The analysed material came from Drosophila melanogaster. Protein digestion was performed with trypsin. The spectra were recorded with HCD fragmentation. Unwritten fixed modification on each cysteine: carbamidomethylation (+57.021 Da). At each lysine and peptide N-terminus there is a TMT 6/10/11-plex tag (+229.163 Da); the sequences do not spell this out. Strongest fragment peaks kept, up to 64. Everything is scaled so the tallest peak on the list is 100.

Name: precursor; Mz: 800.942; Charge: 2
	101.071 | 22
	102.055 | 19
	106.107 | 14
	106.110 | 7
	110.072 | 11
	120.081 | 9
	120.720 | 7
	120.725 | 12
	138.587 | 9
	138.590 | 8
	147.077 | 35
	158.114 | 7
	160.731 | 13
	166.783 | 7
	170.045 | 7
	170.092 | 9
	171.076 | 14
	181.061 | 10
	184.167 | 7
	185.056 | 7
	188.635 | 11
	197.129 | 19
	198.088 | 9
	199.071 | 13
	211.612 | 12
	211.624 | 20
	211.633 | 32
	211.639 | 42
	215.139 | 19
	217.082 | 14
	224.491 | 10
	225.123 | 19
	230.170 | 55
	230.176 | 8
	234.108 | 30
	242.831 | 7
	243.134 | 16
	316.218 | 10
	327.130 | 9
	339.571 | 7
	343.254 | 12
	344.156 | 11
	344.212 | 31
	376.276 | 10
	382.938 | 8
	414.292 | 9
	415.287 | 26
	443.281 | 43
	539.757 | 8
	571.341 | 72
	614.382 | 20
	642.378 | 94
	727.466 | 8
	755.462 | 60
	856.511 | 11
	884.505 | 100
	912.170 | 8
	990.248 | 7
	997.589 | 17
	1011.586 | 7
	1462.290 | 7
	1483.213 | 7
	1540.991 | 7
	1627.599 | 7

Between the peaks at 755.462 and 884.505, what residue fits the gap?
The gap is 129.043, which matches glutamate (E), residue mass 129.043.

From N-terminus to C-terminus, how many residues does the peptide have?
12 residues in total.

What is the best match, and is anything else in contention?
{"NVQALEIELQSQ": "99%"}

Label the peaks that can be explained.
y1 at 147.077; y2 at 234.108; b1 at 344.212; b2 at 443.281; b3 at 571.341; b4 at 642.378; b5 at 755.462; b6 at 884.505; b7 at 997.589; y2-NH3 at 217.082; y3-H2O at 344.156; a1 at 316.218; a2 at 415.287; a4 at 614.382; a5 at 727.466; a6 at 856.511; internal-LE-CO at 215.139; internal-LE-H2O at 225.123; internal-LE at 243.134; imm(Q) at 101.071; imm(E) at 102.055; cleaved tag at 230.170

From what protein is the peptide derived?
Keratin, type I cytoskeletal 10 (KRT10, P13645, Homo sapiens), residues 371 to 382.

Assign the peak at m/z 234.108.
The peak at m/z 234.108 is assigned to y2, which represents the last 2 residues (SQ), charge 1+.

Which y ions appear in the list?
y1 and y2.

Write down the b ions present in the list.
b1, b2, b3, b4, b5, b6 and b7.